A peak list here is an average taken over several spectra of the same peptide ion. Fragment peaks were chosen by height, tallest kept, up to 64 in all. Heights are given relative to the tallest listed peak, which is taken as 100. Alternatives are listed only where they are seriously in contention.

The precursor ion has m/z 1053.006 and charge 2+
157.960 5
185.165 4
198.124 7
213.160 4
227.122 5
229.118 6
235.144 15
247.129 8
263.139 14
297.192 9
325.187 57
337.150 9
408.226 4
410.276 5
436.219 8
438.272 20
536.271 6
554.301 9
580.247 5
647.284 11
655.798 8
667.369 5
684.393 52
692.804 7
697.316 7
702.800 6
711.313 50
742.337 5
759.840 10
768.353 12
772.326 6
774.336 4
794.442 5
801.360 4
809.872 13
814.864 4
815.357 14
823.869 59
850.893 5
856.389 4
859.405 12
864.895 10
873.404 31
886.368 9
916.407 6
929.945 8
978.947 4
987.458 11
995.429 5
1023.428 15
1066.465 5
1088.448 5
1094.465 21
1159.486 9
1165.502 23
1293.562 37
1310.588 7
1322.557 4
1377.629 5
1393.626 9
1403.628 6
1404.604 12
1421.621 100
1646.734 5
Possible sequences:
1. VYAGN(deam)EHNHAAQQPQVLDI (0.75)
2. VYAGNEHN(deam)HAAQQPQVLDI (0.20)
Protein match: Large ribosomal subunit protein uL13 (rplM, P0AA10)
Protein's organism: Escherichia coli
Labelled peaks, assuming the first: y2 (247.129), y6 (684.393), b2 (263.139), b7 (772.326), b8 (886.368), b9 (1023.428), b10 (1094.465), b11 (1165.502), b12 (1293.562), b12^2 (647.284), b13 (1421.621), b13^2 (711.313), b14^2 (759.840), b15 (1646.734), b15^2 (823.869), b16^2 (873.404), b17^2 (929.945), b18^2 (987.458), y2-H2O (229.118), y7-H2O (794.442), b13-NH3 (1404.604), b13-NH3^2 (702.800), b15-H2O^2 (814.864), b15-NH3^2 (815.357), b16-NH3^2 (864.895), b18-NH3^2 (978.947), a2 (235.144), a9 (995.429), a10 (1066.465), a13 (1393.626), internal VL-CO (185.165), internal VL (213.160), internal PQV (325.187), internal PQVL (438.272)

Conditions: Sample species: Escherichia coli. The technique used to fragment the peptides was HCD.